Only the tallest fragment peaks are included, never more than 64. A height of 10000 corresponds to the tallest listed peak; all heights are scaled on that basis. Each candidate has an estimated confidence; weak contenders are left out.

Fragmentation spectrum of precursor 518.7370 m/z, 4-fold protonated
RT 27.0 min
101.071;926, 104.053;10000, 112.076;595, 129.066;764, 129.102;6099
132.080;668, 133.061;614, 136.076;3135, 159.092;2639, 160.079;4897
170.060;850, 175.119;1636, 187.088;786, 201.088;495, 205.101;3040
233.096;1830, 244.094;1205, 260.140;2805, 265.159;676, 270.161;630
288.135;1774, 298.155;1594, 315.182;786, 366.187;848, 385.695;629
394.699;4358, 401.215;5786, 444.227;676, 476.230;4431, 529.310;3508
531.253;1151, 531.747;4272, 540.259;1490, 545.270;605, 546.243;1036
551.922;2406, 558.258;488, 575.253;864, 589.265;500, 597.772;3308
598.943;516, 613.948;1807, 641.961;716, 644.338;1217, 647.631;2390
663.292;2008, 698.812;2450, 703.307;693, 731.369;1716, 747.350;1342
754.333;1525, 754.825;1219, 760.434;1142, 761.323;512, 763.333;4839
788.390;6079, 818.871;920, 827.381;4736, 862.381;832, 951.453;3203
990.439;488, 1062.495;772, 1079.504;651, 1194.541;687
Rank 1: MTWKEAMDQYGSDKPER (confidence 0.99)
Modified residues: none | Theoretical neutral mass: 2070.9139 Da | Share of listed intensity explained: 81% | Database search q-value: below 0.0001 | Protein: Aspartate--tRNA(Asp/Asn) ligase (aspS, B2UKU7) | Position in protein: 280-296 | Neutral mass: 2070.919 Da
Peak identities: 104.053 Imm-M; 788.390 y7; 401.215 y3; 763.333 y13^2+; 827.381 y14^2+; 476.230 y8^2+; 394.699 y7^2+; 531.747 y9-NH3^2+; 529.310 y4; 597.772 y10^2+; 951.453 y8; 136.076 Imm-Y; 205.101 a2; 260.140 int TW-CO; 159.092 Imm-W; 698.812 y12^2+; 551.922 y14^3+; 647.631 y16^3+; 663.292 y11^2+; 233.096 b2; 613.948 y15^3+; 288.135 int TW; 731.369 y6; 175.119 y1; 754.333 y13-H2O^2+; 540.259 y9^2+; 747.350 b6; 754.825 y13-NH3^2+; 644.338 y5; 244.094 int DQ; 531.253 y9-H2O^2+; 101.071 Imm-Q; 818.871 y14-NH3^2+; 366.187 y6^2+; 315.182 int WK; 1062.495 y9-NH3; 1194.541 y10; 265.159 y4^2+; 444.227 int WKE; 1079.504 y9; 385.695 y7-H2O^2+; 545.270 int TWKE; 589.265 y10-NH3^2+; 201.088 int EA

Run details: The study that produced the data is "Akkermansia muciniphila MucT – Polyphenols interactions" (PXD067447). The sample derives from Akkermansia muciniphila ATCC BAA-835. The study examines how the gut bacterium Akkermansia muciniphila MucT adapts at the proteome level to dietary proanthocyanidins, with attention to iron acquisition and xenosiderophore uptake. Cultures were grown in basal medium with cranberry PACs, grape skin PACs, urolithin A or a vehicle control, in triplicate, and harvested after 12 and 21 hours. Sample conditions: strain: MucT (ATCC BAA-835); material: cells; medium: basal medium; treatment: vehicle control; time: 12 h. Digested with trypsin. The spectra come from Orbitrap Exploris 480, and fragmentation was by HCD.